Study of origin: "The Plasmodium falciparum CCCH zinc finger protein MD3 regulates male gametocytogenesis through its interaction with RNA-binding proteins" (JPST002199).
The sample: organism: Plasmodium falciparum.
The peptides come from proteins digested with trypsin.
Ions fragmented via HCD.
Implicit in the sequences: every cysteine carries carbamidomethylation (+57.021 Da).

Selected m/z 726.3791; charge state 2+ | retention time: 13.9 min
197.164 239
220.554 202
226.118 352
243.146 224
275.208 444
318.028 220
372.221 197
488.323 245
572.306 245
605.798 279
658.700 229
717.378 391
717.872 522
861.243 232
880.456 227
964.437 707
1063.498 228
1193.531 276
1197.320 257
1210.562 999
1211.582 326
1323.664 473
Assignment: KLSQDYNDVNKK
Confidence in the match: 99%
Competing matches: none
Formula: C62H102N18O22
Precursor error: +1.4 ppm
Explained intensity: 73%
Bond coverage: 7 of 11
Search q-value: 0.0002
Explained peaks: 243.146: int NK, 275.208: y2, 372.221: y3-NH3, 488.323: y4, 572.306: b5, 605.798: y10^2, 717.378: y6, 717.872: p-NH3^2, 880.456: y7, 964.437: b8, 1063.498: b9, 1193.531: y10-NH3, 1210.562: y10, 1323.664: y11